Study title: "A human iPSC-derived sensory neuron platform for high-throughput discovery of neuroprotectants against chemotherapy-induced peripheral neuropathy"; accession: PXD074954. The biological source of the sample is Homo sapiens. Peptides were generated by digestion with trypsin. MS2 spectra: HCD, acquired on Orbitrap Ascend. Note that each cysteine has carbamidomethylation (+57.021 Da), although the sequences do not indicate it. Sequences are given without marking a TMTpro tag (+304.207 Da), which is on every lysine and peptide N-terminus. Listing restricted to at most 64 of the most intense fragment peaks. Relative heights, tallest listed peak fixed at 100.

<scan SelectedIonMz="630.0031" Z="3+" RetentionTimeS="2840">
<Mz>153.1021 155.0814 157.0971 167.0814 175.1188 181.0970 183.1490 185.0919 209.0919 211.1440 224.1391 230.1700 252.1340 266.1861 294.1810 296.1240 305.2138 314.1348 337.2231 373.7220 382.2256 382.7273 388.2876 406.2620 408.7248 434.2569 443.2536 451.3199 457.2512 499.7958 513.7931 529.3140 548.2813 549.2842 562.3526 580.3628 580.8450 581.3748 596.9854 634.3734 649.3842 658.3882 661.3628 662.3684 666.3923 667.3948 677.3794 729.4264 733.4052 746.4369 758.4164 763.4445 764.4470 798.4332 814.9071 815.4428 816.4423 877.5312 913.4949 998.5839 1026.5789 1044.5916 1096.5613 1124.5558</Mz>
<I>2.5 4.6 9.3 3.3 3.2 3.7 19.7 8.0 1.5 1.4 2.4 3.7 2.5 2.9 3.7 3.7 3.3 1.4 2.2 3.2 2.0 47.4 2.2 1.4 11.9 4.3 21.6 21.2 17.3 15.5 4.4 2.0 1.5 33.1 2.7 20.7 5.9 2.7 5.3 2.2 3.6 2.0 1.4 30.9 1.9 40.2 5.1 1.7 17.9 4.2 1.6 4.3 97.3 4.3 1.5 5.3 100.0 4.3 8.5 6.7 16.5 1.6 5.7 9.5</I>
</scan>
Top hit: EDIAT[Phospho]PLPSEK
Estimated probability: 99%
Mods: phosphorylation on T5 | Molecular formula: C68[13C]14H137N14[15N]4O29P | Error: -0.7 ppm | Explained intensity: 77% | Cleavages seen: 9 of 10 | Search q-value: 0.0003 | Protein match: Bridge-like lipid transfer protein family member 1 (BLTP1, Q2LD37) | Protein positions: 2939-2949 | Observed mass: 1886.987 Da | Order not shown by the fragments: T5-P6
Interpreted peaks: 157.0971 (int. PS-CO), 167.0814 (int. PS-H2O), 183.1490 (int. PL-CO), 185.0919 (int. PS), 211.1440 (int. PL), 296.1240 (int. PSE-H2O), 305.2138 (whole tag), 314.1348 (int. PSE), 373.7220 (y4-H2O(2+)), 382.7273 (y4(2+)), 406.2620 (a1), 434.2569 (b1), 451.3199 (y1), 529.3140 (y7-H3PO4(2+)), 549.2842 (b2), 562.3526 (y2-H2O), 580.3628 (y2), 634.3734 (a3), 649.3842 (y3-H2O), 661.3628 (y9-H2O(2+)), 662.3684 (b3), 667.3948 (y3), 733.4052 (b4), 746.4369 (y4-H2O), 764.4470 (y4), 816.4423 (b5-H3PO4), 877.5312 (y5), 913.4949 (b6-H3PO4), 1026.5789 (b7-H3PO4), 1096.5613 (a7), 1124.5558 (b7)